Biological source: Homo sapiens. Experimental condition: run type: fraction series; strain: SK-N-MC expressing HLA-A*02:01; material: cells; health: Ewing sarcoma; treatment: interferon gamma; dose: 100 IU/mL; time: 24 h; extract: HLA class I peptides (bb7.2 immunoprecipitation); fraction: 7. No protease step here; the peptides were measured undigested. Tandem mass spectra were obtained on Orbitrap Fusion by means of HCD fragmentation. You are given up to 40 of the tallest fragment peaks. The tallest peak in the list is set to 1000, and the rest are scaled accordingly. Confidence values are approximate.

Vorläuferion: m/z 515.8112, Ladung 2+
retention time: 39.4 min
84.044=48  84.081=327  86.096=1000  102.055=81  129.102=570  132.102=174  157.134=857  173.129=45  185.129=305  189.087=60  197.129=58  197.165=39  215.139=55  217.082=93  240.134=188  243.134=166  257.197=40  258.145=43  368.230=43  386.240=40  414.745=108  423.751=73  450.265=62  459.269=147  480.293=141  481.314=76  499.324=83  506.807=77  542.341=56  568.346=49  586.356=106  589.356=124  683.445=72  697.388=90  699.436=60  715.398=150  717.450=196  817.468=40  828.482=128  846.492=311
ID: ALEKKLSEL, 85%; alternatively KKLSEELAI, 15%
More than one peptide fits the precursor and some of the fragments.
Elemental formula: C46H83N11O15 | Mass error: +0.8 ppm | Backbone bonds with an ion: 6 of 8 | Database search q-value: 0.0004 | Precursor neutral mass: 1029.608 Da
Marked peaks (best match):
imm. E-H2O 84.044
imm. K-NH3 84.081
imm. L/I 86.096
imm. E 102.055
y1 132.102
a2 157.134
b2 185.129
internal-SE-CO 189.087
internal-SE 217.082
internal-EK-H2O 240.134
y2-H2O 243.134
internal-KK 257.197
internal-EK 258.145
internal-EKK-H2O 368.230
internal-EKK 386.240
y7-H2O^2 414.745
y7^2 423.751
b8^2 450.265
y8^2 480.293
internal-LEKK 499.324
precursor-H2O^2 506.807
y5 589.356
b6 683.445
y6-H2O 699.436
y6 717.450
y7-H2O 828.482
y7 846.492